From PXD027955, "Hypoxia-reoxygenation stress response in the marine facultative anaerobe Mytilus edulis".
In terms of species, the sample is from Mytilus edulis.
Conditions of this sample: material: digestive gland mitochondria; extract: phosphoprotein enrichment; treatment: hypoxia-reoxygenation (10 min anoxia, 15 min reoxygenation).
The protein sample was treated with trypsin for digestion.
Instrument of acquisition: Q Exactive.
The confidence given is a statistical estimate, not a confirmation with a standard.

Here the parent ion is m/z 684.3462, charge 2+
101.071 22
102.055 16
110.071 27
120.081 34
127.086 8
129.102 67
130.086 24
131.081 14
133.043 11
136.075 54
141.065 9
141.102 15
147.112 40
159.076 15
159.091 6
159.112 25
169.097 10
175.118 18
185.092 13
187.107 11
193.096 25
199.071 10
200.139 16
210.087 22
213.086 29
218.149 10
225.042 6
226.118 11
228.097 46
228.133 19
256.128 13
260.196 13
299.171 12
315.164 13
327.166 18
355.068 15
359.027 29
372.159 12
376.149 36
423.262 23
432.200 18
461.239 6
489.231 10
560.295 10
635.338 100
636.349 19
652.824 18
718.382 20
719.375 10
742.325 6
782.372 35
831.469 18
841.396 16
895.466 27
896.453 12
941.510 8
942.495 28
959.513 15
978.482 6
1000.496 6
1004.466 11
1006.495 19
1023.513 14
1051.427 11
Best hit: ASSVQLM[Oxidation]PDYLK
Est. probability: 99%
Elemental formula: C60H98N14O20S; Precursor mass error: -1.8 ppm; Explained intensity: 47%; Protein match: TRIB1_2 (MEDL_35368, A0A8S3SZ87); Observed mass: 1366.678 Da; Order not fixed by the main ion series: A1-S2, S3-V4, Q5-L6, P8-D9
Fragment assignments: [(101.07, "immonium Q"), (129.10, "y1-H2O"), (130.09, "y1-NH3"), (131.08, "a2"), (136.08, "immonium Y"), (141.07, "b2-H2O"), (147.11, "y1"), (159.08, "b2"), (228.10, "b3-H2O"), (260.20, "y2"), (315.16, "internal-SVQ"), (327.17, "b4-H2O"), (376.15, "internal-PDY"), (423.26, "y3"), (489.23, "internal-PDYL"), (635.34, "y5"), (782.37, "y6"), (959.51, "y8-CH4SO"), (1006.50, "y8-NH3"), (1023.51, "y8")]